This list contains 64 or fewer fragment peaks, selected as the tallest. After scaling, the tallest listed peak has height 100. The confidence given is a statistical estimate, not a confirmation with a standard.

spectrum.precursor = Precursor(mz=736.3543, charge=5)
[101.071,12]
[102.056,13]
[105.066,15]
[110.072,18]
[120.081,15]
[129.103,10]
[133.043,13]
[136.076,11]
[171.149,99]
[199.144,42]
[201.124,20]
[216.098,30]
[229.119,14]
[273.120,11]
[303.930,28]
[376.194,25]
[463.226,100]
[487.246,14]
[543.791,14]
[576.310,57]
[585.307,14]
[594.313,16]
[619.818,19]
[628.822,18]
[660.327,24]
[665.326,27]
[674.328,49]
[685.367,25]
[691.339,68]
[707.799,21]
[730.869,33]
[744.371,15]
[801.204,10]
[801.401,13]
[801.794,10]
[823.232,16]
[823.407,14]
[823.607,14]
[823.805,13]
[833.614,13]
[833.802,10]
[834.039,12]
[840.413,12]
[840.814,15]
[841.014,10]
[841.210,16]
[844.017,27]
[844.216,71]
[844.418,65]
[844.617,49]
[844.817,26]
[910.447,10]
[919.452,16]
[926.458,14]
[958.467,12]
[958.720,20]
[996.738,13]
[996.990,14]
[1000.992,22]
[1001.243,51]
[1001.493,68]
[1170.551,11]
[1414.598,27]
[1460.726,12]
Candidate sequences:
#1 TLHLQHNELTC[+57.0215]IPEGFEHLSC[+57.0215]LEDLDLSSNR [90%]
Monoisotopic mass: 3676.7250 Da; Taxon: Mus musculus
Ions assigned: 463.226 is y4+, 691.339 is y6+, 576.310 is y5+, 674.328 is b11++, 730.869 is b12++, 665.326 is b11-H2O++, 376.194 is y3+, 110.072 is imm H, 594.313 is b10++, 919.452 is y8+, 120.081 is imm F, 487.246 is b8++, 585.307 is b10-H2O++, 543.791 is b9++, 102.056 is imm E, 133.043 is imm C(cam), 1460.726 is b12+, 101.071 is imm Q, 1170.551 is b20-NH3++

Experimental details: The sample under study is from Mus musculus. Conditions of this sample: genotype: wild type; health: healthy. Peptides were produced with trypsin as the protease. Fragmentation was carried out by HCD, with Q Exactive HF-X as the instrument.